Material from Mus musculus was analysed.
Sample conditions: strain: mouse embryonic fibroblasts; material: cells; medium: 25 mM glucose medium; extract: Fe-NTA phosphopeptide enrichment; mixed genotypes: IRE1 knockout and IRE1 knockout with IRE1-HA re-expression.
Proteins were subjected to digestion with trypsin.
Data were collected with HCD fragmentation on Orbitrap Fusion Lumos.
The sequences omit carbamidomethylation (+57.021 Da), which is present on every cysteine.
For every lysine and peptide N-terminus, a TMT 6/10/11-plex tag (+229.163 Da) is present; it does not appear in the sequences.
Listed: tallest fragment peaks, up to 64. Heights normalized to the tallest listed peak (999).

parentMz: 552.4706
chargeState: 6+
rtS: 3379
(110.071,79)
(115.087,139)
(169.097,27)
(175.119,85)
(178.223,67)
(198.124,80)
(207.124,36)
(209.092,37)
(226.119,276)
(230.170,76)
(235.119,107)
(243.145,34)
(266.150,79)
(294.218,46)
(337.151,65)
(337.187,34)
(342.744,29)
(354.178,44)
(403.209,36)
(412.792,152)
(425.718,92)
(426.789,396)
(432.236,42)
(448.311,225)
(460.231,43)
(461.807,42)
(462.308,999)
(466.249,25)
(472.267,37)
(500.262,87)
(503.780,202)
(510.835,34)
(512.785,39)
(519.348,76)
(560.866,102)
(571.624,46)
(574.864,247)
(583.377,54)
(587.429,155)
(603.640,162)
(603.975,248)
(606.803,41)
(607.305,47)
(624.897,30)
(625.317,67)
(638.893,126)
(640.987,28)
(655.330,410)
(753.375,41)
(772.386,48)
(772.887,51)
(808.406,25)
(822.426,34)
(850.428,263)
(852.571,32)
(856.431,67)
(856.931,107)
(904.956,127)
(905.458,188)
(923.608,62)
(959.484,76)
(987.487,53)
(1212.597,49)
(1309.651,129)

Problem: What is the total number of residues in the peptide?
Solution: 26 amino acid residues.

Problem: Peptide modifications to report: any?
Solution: No, nothing to report.

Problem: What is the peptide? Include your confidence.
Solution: KPPAAPQQPQPPAPHPPQHPQNQAHR - very high

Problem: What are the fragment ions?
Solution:
175.12 → y1
625.32 → y5
753.38 → y6
850.43 → y7
425.72 → y7 2+
987.49 → y8
1212.60 → y10
606.80 → y10 2+
1309.65 → y11
655.33 → y11 2+
772.39 → y13 2+
856.43 → y15 2+
904.96 → y16 2+
603.64 → y16 3+
587.43 → b1
294.22 → b1 2+
342.74 → b2 2+
852.57 → b4
426.79 → b4 2+
923.61 → b5
462.31 → b5 2+
510.84 → b6 2+
574.86 → b7 2+
638.89 → b8 2+
169.10 → int(PA)
198.12 → int(PQ-CO)
207.12 → int(PH-CO)
226.12 → int(PQ)
235.12 → int(PH)
266.15 → int(PPA)
337.19 → int(PPAA)
354.18 → int(PQQ)
403.21 → int(PAPH)
460.23 → int(HPPQ)
500.26 → int(PPAPH)
110.07 → immonium H
230.17 → intact tag
603.98 → y16 3+ isotope
607.31 → y10 2+ isotope
772.89 → y13 2+ isotope
856.93 → y15 2+ isotope
905.46 → y16 2+ isotope

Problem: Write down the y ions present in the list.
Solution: y1, y5, y6, y7, y8, y10, y11, y13, y15 and y16.